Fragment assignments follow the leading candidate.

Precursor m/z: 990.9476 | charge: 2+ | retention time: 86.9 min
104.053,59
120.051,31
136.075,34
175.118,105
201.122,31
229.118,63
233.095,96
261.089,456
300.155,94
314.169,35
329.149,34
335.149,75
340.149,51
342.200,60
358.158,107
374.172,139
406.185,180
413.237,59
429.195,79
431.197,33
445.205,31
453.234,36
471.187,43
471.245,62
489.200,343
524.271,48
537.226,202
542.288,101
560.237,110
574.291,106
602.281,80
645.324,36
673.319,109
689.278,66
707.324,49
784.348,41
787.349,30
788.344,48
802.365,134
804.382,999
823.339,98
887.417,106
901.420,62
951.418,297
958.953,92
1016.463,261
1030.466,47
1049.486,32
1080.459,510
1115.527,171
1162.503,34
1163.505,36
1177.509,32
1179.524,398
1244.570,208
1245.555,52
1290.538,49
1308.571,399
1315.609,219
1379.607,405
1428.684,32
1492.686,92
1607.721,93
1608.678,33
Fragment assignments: 175.12 (y1), 335.15 (y2), 406.19 (y3), 537.23 (y4), 707.32 (y6), 804.38 (y7), 951.42 (y8), 1080.46 (y9), 1179.52 (y10), 1308.57 (y11), 1379.61 (y12), 1492.69 (y13), 1607.72 (y14), 261.09 (b2), 374.17 (b3), 489.20 (b4), 602.28 (b5), 673.32 (b6), 802.37 (b7), 901.42 (b8), 1030.47 (b9), 1177.51 (b10), 787.35 (y7-NH3), 887.42 (y8-CH4SO), 1016.46 (y9-CH4SO), 1115.53 (y10-CH4SO), 1162.50 (y10-NH3), 1244.57 (y11-CH4SO), 1315.61 (y12-CH4SO), 1428.68 (y13-CH4SO), 471.19 (b4-H2O), 784.35 (b7-H2O), 233.10 (a2), 574.29 (a5), 645.32 (a6), 201.12 (internal-LD-CO), 229.12 (internal-LD), 300.16 (internal-DLA), 314.17 (internal-LAE), 340.15 (internal-ELD-H2O), 342.20 (internal-LDL), 358.16 (internal-ELD), 413.24 (internal-LDLA), 429.20 (internal-DLAE), 471.25 (internal-ELDL), 104.05 (immonium M), 1163.51 (y10-NH3 isotope)
Assignment: MELDLAEVEM(+15.99)PGLMAC(+57.02)R
Estimated probability: 99%
Lower-ranked matches: none close
Mods: oxidation on M10 and carbamidomethylation on C16
Formula: C81H137N21O28S4
Intensity explained: 89%
Bonds covered: 14 of 16
Source protein: Adenosylhomocysteinase (AXG93_4360s1170, A0A176W2L4)
Position in protein: 142-158
Species: Marchantia polymorpha
Measured neutral mass: 1979.881 Da
Order not shown by the fragments: M1-E2, G12-L13

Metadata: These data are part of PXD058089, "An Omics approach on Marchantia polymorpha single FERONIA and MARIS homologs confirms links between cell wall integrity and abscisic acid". Species: Marchantia polymorpha. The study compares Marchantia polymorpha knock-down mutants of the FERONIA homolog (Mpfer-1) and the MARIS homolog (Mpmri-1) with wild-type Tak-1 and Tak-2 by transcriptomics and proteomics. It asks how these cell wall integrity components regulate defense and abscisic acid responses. Conditions of this sample: run type: fraction series; material: thallus with rhizoids; pooled conditions: Tak-1, Tak-2, Mpfer-1, Mpmri-1; extract: strong cation exchange fractionation; fraction: SCX fraction 6. Enzymatic digestion was performed using trypsin. MS2 spectra: HCD, acquired on Q Exactive Plus.